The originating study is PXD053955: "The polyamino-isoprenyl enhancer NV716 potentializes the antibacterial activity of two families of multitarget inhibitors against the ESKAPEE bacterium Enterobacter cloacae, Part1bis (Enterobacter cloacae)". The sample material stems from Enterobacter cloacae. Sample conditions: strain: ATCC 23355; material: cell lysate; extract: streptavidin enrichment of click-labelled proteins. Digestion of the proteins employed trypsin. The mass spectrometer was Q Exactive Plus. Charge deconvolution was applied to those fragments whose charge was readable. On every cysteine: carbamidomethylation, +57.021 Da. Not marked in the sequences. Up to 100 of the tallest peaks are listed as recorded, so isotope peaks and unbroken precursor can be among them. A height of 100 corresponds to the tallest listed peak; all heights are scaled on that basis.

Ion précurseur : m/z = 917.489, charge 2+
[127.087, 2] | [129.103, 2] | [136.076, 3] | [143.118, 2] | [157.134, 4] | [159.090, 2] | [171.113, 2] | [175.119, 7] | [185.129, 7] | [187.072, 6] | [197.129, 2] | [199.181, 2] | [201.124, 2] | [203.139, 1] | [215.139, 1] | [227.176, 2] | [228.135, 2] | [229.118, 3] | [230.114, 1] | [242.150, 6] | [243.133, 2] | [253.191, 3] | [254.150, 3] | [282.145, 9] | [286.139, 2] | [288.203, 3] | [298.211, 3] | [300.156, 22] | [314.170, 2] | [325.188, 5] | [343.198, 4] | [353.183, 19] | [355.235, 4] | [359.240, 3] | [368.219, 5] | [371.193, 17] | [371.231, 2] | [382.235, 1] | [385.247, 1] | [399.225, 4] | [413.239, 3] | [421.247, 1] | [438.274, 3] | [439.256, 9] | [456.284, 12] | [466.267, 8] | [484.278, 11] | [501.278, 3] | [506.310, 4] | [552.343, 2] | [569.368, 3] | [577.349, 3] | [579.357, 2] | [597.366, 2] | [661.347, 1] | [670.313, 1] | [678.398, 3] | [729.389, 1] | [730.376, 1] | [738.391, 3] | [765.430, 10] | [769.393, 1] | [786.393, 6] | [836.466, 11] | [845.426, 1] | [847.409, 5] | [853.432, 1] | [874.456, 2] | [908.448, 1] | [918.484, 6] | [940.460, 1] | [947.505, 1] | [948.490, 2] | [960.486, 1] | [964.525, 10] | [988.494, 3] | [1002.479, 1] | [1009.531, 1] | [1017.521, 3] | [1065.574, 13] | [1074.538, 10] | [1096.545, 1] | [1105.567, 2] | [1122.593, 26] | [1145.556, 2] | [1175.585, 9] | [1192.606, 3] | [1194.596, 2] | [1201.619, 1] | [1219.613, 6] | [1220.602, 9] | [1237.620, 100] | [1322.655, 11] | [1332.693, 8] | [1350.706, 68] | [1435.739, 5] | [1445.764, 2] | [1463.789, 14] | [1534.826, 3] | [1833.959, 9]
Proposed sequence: EGLALLN(deam)GTQASTAFALR (0.99)
Formula: C80H132N22O27
Cleavages seen: 16 of 17
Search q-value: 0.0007
Order not fixed by the main ion series: E1-G2
Fragment assignments: 1237.620 [y12], 1350.706 [y13], 1122.593 [y11], 300.156 [b3], 353.183 [b4-H2O], 371.193 [b4], 1463.789 [y14], 1065.574 [y10], 456.284 [a5], 484.278 [b5], 836.466 [y8], 964.525 [y9], 765.430 [y7], 1220.602 [y12-NH3], 282.145 [b3-H2O], 1833.959 [parent], 1332.693 [y13-H2O], 466.267 [b5-H2O], 175.119 [y1], 185.129 [LA internal], 1219.613 [y12-H2O], 242.150 [GLA internal], 187.072 [b2], 399.225 [LLN(deam)G internal], 506.310 [y4], 343.198 [a4], 355.235 [GLAL internal], 157.134 [LA-CO internal], 1534.826 [y15], 359.240 [y3], 678.398 [y6], 569.368 [a6], 229.118 [LN(deam) internal], 577.349 [y5], 413.239 [ALLN(deam) internal], 288.203 [y2], 298.211 [LAL internal], 286.139 [LN(deam)G internal], 227.176 [LL internal], 199.181 [LL-CO internal], 201.124 [LN(deam)-CO internal], 597.366 [b6], 171.113 [GL internal], 143.118 [GL-CO internal], 579.357 [b6-H2O], 1105.567 [y11-NH3], 853.432 [b9-NH3], 947.505 [y9-NH3], 230.114 [TQ internal]